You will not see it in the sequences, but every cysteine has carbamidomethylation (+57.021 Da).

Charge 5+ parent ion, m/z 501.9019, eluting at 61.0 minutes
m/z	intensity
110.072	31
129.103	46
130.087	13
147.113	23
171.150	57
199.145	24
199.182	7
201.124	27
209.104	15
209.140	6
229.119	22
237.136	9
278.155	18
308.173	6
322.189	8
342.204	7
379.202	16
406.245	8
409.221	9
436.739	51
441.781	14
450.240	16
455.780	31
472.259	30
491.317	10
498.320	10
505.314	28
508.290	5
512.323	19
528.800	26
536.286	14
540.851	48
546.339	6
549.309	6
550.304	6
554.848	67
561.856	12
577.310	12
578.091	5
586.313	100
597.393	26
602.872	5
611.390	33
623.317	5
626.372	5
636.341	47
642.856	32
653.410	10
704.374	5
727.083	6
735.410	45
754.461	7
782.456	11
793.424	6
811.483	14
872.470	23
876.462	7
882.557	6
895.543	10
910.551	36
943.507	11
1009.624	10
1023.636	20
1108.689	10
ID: VVKELNRLGVLIDLAHVSVATMK (0.99)
Modified residues: none
Formula: C112H197N31O31S
Calculated mass: 2504.4512 Da
Error: +8.7 ppm
Explained intensity: 71%
Organism: Homo sapiens
Measured neutral mass: 2504.473 Da
Fragment ions: 147.113 = y1; 278.155 = y2; 379.202 = y3; 450.240 = y4; 549.309 = y5; 636.341 = y6; 735.410 = y7; 872.470 = y8; 436.739 = y8(2+); 943.507 = y9; 472.259 = y9(2+); 528.800 = y10(2+); 586.313 = y11(2+); 642.856 = y12(2+); 727.083 = y20(3+); 199.145 = b2; 1009.624 = b9; 505.314 = b9(2+); 1108.689 = b10; 554.848 = b10(2+); 611.390 = b11(2+); 129.103 = y1-18; 130.087 = y1-17; 577.310 = y11-18(2+); 546.339 = b10-17(2+); 602.872 = b11-17(2+); 171.150 = a2; 201.124 = int(ID-28); 209.104 = int(AH); 209.140 = int(HV-28); 229.119 = int(ID); 237.136 = int(HV); 308.173 = int(AHV); 322.189 = int(LAH); 342.204 = int(LID); 110.072 = H immonium

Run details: The sample is from Homo sapiens. Protein digestion was performed with trypsin. Ion dissociation was performed by HCD.